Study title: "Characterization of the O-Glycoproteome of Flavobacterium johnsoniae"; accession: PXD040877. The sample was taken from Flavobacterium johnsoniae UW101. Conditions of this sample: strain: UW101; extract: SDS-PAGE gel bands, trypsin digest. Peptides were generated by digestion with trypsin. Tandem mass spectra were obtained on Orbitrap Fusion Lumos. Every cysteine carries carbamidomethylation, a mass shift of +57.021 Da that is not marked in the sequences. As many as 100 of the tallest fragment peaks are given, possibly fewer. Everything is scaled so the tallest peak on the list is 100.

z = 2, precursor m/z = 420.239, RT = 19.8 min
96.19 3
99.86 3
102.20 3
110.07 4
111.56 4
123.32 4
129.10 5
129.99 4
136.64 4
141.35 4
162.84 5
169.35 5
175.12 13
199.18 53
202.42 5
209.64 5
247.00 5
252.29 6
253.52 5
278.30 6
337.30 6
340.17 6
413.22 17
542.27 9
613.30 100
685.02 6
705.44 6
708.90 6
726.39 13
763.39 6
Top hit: LIAETHR
Confidence in the match: 99%
Formula: C36H62N12O11 | Monoisotopic mass: 838.4661 Da | Explained intensity: 65% | Bonds covered: 5 of 6 | Protein: Signal transduction histidine kinase, LytS (Fjoh_1681, A5FJA6) | Residues: 166-172
Fragment ions: imm H at 110.07; y(1) at 175.12; a(2) at 199.18; y(3) at 413.22; y(4) at 542.27; y(5) at 613.30; y(6) at 726.39